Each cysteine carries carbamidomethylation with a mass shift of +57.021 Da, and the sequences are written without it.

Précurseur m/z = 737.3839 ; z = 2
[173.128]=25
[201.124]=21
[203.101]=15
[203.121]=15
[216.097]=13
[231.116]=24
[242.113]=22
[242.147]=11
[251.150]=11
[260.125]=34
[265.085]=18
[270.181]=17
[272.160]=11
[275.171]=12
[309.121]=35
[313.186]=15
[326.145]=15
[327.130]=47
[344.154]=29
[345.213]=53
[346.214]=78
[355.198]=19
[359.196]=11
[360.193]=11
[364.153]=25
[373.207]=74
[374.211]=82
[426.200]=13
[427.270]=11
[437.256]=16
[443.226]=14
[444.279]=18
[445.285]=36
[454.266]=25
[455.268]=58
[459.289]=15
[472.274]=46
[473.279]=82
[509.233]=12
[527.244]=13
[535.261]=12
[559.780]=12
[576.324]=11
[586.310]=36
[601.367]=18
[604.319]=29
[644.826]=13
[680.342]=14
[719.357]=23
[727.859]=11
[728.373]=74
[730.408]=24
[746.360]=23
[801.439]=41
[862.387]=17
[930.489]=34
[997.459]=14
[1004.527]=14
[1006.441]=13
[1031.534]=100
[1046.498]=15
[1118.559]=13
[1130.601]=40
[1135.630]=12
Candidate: QSQVTEAEAALAQK (confidence 0.90)
Mods: none; Bond coverage: 10 of 13; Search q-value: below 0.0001; Taxon: Cricetulus griseus; Measured neutral mass: 1472.753 Da; Residues the ladder does not order: Q1-S2, Q13-K14
What each peak is:
[173.128]=25 (?)
[201.124]=21 (?)
[203.101]=15 (?)
[203.121]=15 (?)
[216.097]=13 (b2)
[231.116]=24 (?)
[242.113]=22 (?)
[242.147]=11 (?)
[251.150]=11 (?)
[260.125]=34 (?)
[265.085]=18 (?)
[270.181]=17 (?)
[272.160]=11 (?)
[275.171]=12 (y2)
[309.121]=35 (?)
[313.186]=15 (internal-LAQ)
[326.145]=15 (b3-H2O)
[327.130]=47 (b3-NH3)
[344.154]=29 (b3)
[345.213]=53 (?)
[346.214]=78 (y3)
[355.198]=19 (?)
[359.196]=11 (?)
[360.193]=11 (?)
[364.153]=25 (?)
[373.207]=74 (?)
[374.211]=82 (?)
[426.200]=13 (b4-NH3)
[427.270]=11 (?)
[437.256]=16 (?)
[443.226]=14 (b4)
[444.279]=18 (?)
[445.285]=36 (?)
[454.266]=25 (?)
[455.268]=58 (?)
[459.289]=15 (y4)
[472.274]=46 (?)
[473.279]=82 (?)
[509.233]=12 (?)
[527.244]=13 (b5-NH3)
[535.261]=12 (?)
[559.780]=12 (?)
[576.324]=11 (?)
[586.310]=36 (?)
[601.367]=18 (y6)
[604.319]=29 (?)
[644.826]=13 (?)
[680.342]=14 (?)
[719.357]=23 (?)
[727.859]=11 (?)
[728.373]=74 (precursor-H2O++)
[730.408]=24 (y7)
[746.360]=23 (?)
[801.439]=41 (y8)
[862.387]=17 (?)
[930.489]=34 (y9)
[997.459]=14 (b10-H2O)
[1004.527]=14 (?)
[1006.441]=13 (?)
[1031.534]=100 (y10)
[1046.498]=15 (?)
[1118.559]=13 (?)
[1130.601]=40 (y11)
[1135.630]=12 (?)

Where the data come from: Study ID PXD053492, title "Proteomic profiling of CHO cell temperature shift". Taxon: Cricetulus griseus. The sample: strain: CHO-K1 (monoclonal antibody producing); material: cells; medium: SFM-II; treatment: 37 °C (no shift). The proteins had been digested by trypsin. MS instrument: Orbitrap Eclipse | fragmentation: HCD.